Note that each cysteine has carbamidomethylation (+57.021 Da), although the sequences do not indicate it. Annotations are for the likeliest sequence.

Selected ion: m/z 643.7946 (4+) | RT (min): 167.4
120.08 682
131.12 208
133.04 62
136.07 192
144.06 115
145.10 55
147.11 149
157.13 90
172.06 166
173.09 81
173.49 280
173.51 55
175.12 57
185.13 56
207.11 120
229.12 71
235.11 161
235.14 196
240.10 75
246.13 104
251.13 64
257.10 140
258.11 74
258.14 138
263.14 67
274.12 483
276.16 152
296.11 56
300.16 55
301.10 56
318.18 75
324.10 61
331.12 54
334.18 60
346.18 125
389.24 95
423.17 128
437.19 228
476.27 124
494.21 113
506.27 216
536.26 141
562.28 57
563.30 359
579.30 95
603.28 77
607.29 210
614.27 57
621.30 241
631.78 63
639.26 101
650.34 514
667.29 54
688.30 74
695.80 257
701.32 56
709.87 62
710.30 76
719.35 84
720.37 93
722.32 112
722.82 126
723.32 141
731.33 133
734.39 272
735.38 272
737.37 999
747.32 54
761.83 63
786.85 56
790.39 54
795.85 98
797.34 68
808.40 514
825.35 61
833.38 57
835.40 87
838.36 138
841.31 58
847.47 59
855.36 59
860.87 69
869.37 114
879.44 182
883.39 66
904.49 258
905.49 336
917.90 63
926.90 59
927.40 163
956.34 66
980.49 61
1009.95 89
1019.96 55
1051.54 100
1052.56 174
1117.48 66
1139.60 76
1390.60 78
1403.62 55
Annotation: y1 +K = 147.11, y2 +E = 276.16, y3 +L = 389.24, y4 +S = 476.27, y5 +S = 563.30, y6 +S = 650.34, y7 +S = 737.37, y8 +A = 808.40, y9 +A = 879.44, y10 +T = 980.49, y14++ = 731.33, y15++ +E = 795.85, y17++ +DF = 926.90, b2 +LC = 274.12, b3 +Y = 437.19, b4 +V = 536.26, b5 +A = 607.29, b6 +L = 720.37, b7 +D = 835.40, b11 = 1390.60, y2-H2O = 258.14, y7-H2O = 719.35, y14-H2O++ = 722.32, y14-NH3++ = 722.82, y16-NH3++ = 860.87, y17-H2O++ = 917.90, y19-H2O++ = 1009.95, a2 = 246.13, a5 = 579.30, int. AT-CO = 145.10, int. AL-CO = 157.13, int. AT = 173.09, int. AL = 185.13, int. LD = 229.12, int. YV-CO = 235.14, int. EQ-H2O = 240.10, int. EQ = 258.11, int. YV = 263.14, int. CY-CO = 296.11, int. ALD = 300.16, int. CY = 324.10, int. YVA = 334.18, int. CYV = 423.17, int. CYVA = 494.21, immonium F = 120.08, immonium C(cam) = 133.04, immonium Y = 136.07, y14-NH3++ 13C = 723.32
Sequence: LCYVALDFEQEMATAASSSSLEK with a sodium ion in place of a proton (+21.982 Da) (unlocalised)
Chance of being right: 90%
Precursor neutral mass: 2571.149 Da

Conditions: Sample: Mus musculus. Proteins were digested with trypsin. The spectra come from Orbitrap Fusion Lumos, and fragmentation was by HCD.